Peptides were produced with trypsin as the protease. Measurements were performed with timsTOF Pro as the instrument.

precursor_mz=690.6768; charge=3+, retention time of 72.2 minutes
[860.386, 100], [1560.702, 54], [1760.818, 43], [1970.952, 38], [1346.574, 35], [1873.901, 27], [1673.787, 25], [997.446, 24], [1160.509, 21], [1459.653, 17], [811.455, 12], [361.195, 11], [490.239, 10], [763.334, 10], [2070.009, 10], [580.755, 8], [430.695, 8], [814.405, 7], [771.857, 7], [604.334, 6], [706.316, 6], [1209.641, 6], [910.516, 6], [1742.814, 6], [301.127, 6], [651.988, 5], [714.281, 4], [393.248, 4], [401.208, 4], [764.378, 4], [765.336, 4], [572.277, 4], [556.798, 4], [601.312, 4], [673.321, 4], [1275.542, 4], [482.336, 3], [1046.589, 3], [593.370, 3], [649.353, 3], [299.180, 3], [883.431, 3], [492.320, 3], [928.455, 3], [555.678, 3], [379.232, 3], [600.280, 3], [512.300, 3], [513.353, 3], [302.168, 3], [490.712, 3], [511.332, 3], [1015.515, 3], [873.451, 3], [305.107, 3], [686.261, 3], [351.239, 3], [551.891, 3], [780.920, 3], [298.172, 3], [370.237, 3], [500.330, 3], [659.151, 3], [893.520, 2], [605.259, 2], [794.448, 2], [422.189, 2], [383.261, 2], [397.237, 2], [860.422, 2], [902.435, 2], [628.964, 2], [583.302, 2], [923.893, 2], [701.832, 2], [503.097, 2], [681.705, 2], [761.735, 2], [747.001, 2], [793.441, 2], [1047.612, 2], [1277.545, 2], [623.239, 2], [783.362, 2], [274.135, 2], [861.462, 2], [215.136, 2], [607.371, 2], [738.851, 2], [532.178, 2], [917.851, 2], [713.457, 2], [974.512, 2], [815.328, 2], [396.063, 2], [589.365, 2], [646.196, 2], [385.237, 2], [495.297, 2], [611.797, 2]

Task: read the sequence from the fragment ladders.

Converting the precursor at m/z 690.6768 (3+) to neutral mass gives 2069.009 Da.

Reading from the C-terminal end, the y series starts at water plus a proton (19.018):
y2 361.195: +342.177 = a gap that fits R + W (order open)
y3 490.239: +129.044 = E
y5 706.316: +216.077 = a gap that fits D + T, or E + S (order open)
y6 763.334: +57.018 = G
y7 860.386: +97.052 = P
y8 997.446: +137.060 = H
y9 1160.509: +163.063 = Y
y10 1275.542: +115.033 = D
y11 1346.574: +71.032 = A
y12 1459.653: +113.079 = L/I
y13 1560.702: +101.049 = T
y14 1673.787: +113.085 = L/I
y15 1760.818: +87.031 = S
y16 1873.901: +113.083 = L/I
y17 1970.952: +97.051 = P
Gap between the last y ion and the whole peptide (MH+): 99.06 = V

What the steps support is VPLSLTLADYHPG[gap 216.077]E[gap 342.177]; they leave the rest open. I and L are not distinguished.

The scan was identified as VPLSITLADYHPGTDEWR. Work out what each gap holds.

- TD: calculated 216.075, observed 216.077
- WR: calculated 342.180, observed 342.177
Whole peptide: calculated 2069.022 Da, measured 2069.009.

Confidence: 99%
Marked peaks:
- 215.14: internal-IT
- 301.13: internal-YH
- 302.17: internal-SIT
- 361.20: y2
- 379.23: b4-H2O
- 430.70: y7(2+)
- 490.24: y3
- 490.71: y8-NH3(2+)
- 492.32: b5-H2O
- 580.76: y9(2+)
- 706.32: y5
- 763.33: y6
- 860.39: y7
- 910.52: b9
- 928.46: y16-H2O(2+)
- 997.45: y8
- 1160.51: y9
- 1275.54: y10
- 1346.57: y11
- 1459.65: y12
- 1560.70: y13
- 1673.79: y14
- 1742.81: y15-H2O
- 1760.82: y15
- 1873.90: y16
- 1970.95: y17
- 2070.01: p